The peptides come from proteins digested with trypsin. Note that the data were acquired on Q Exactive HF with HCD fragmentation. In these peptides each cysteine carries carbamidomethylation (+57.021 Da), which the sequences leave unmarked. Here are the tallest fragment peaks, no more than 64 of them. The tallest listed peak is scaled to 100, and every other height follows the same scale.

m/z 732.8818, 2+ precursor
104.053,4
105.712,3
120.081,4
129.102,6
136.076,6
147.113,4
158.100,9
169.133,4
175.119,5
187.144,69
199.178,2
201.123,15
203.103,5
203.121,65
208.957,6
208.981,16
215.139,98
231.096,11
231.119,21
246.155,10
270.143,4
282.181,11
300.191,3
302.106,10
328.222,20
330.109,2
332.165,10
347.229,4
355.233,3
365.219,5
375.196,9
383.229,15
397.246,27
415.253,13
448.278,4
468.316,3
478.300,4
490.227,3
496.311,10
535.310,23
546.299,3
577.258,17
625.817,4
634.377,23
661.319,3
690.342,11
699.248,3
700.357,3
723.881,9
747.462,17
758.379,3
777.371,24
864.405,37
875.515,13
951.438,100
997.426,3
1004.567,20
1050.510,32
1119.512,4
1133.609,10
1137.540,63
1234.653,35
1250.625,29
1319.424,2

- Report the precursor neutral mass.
  Using (m/z − 1.00728) × 2, the mass is 1463.749 Da.

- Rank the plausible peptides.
  TLLSVSSSLSDEAR [99%]

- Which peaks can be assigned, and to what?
  - y1, 175.119
- y2, 246.155
- y3, 375.196
- y4, 490.227
- y5, 577.258
- y6, 690.342
- y7, 777.371
- y8, 864.405
- y9, 951.438
- y10, 1050.510
- y11, 1137.540
- y12, 1250.625
- y12++, 625.817
- b2, 215.139
- b3, 328.222
- b4, 415.253
- y11-H2O, 1119.512
- b4-H2O, 397.246
- b5-H2O, 496.311
- a2, 187.144
- parent-H2O++, 723.881
- int LS, 201.123
- int LSV-H2O, 282.181
- int LSV, 300.191